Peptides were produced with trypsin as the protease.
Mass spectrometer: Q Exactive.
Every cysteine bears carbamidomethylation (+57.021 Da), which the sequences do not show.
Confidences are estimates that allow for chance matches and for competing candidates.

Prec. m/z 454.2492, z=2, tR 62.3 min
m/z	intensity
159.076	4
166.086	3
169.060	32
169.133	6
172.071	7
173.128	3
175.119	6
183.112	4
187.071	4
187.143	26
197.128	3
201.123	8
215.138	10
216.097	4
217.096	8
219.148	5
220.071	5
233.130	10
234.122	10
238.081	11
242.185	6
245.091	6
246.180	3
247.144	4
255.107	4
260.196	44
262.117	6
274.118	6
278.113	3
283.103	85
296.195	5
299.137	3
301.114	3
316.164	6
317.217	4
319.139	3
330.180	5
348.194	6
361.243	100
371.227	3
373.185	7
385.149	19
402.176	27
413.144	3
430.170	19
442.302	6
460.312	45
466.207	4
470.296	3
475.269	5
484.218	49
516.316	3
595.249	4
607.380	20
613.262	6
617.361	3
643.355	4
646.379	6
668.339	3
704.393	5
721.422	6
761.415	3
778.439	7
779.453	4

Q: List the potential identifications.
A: EGNFVTLK
Estimated confidence: 98%

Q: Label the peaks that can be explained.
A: y2 +LK = 260.196; y3 +T = 361.243; y4 +V = 460.312; y5 +F = 607.380; y6 +N = 721.422; y7 +G = 778.439; b2 +EG = 187.071; b3 +N = 301.114; y2-H2O = 242.185; y4-H2O = 442.302; y6-NH3 = 704.393; y7-NH3 = 761.415; b2-H2O = 169.060; b3-H2O = 283.103; b4-H2O = 430.170; a2 = 159.076; GN internal = 172.071; VT-CO internal = 173.128; VT-H2O internal = 183.112; TL-CO internal = 187.143; TL-H2O internal = 197.128; VT internal = 201.123; TL internal = 215.138; FV-CO internal = 219.148; NF-CO internal = 234.122; FV internal = 247.144; NF internal = 262.117; GNF internal = 319.139; FVT-H2O internal = 330.180; FVT internal = 348.194

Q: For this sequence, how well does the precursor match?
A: Error +3.0 ppm vs. calculated m/z 454.2478.

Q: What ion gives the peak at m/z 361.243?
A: The signal at m/z 361.243 is annotated y3: the last 3 residues (TLK), charge 1+.

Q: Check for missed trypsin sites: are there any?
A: No missed cleavages.

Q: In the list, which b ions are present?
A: b2 and b3.